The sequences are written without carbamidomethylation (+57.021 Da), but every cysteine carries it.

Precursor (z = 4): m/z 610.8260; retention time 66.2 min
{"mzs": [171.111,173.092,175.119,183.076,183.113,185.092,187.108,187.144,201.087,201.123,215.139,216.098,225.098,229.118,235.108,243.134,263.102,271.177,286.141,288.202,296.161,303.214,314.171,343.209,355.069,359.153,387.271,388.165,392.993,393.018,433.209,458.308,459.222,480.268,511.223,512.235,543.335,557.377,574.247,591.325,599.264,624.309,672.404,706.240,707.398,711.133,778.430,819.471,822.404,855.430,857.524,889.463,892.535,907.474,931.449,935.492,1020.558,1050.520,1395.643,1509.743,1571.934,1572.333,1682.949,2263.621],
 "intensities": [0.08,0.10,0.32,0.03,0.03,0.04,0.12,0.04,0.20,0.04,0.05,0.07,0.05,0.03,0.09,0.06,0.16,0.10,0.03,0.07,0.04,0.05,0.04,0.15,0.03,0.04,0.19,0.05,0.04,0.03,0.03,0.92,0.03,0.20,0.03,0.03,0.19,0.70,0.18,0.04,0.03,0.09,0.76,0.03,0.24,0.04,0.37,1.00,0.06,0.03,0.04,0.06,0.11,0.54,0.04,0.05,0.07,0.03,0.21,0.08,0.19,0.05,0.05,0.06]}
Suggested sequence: TNKDDPTISHTANLLFDVAVLR (confidence 99%)
Modified residues: none
Calculated mass: 2439.2758 Da
Explained intensity: 63%
Cleavages seen: 12 of 21
Interpreted peaks:
819.471 y7
458.308 y4
672.404 y6
557.377 y5
778.430 y14^2
175.119 y1
1395.643 b13
387.271 y3
574.247 b5
263.102 internal FD
173.092 internal TA
271.177 y2-17
235.108 internal FD-28
171.111 internal VA
216.098 b2
288.202 y2
225.098 internal SH
215.139 internal TI
201.123 internal IS
359.153 internal KDD
187.144 internal TI-28
286.141 internal DVA
183.113 internal IS-18
459.222 b4
433.209 internal FDVA

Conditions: Sample origin: Schistosoma mansoni. Conditions of this sample: material: esophageal fragment; time: adult, 45 days after mouse infection. Cleavage enzyme: trypsin.